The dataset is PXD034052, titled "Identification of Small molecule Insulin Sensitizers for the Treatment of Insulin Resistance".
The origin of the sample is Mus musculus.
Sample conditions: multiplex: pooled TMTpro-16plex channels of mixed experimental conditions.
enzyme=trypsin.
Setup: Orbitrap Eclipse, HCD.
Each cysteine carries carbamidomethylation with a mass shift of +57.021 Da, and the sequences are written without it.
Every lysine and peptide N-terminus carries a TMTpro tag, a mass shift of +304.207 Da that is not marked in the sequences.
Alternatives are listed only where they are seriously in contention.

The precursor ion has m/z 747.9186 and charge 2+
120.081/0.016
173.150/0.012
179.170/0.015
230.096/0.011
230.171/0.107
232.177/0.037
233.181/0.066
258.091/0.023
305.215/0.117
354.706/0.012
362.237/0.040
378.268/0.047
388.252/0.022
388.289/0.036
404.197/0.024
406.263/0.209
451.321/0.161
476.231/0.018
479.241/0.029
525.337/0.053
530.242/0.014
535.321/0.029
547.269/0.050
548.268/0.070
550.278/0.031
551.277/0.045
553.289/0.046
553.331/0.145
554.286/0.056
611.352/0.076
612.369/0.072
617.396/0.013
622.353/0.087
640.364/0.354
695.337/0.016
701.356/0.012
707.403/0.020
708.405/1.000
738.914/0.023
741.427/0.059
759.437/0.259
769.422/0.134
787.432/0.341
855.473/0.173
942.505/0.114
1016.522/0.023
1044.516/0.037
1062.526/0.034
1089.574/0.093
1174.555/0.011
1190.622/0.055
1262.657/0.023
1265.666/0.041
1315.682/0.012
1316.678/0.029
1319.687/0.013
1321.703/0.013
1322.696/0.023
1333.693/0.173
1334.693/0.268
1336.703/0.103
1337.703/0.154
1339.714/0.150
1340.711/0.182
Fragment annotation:
| m/z | ion |
|---|---|
| 451.321 | y1 +K |
| 611.352 | y2 +C |
| 708.405 | y3 +P |
| 855.473 | y4 +F |
| 942.505 | y5 +S |
| 1089.574 | y6 +F |
| 406.263 | b1 +T |
| 553.331 | b2 +F |
| 640.364 | b3 +S |
| 787.432 | b4 +F |
| 1044.516 | b6 +PC |
| 535.321 | b2-H2O |
| 622.353 | b3-H2O |
| 769.422 | b4-H2O |
| 378.268 | a1 |
| 525.337 | a2 |
| 612.369 | a3 |
| 759.437 | a4 |
| 1016.522 | a6 |
| 738.914 | p-H2O 2+ |
| 230.096 | int PC-CO |
| 258.091 | int PC |
| 120.081 | F immonium |
| 305.215 | whole tag |
Proposed sequence: TFSFPCK
Estimated probability: 99%
Chemical formula: C57[13C]14H109N11[15N]4O17S
Calculated monoisotopic mass: 1493.8198 Da
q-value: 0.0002
Measured neutral mass: 1493.823 Da
Cleavage: one end was not made by the enzyme
Order not shown by the fragments: none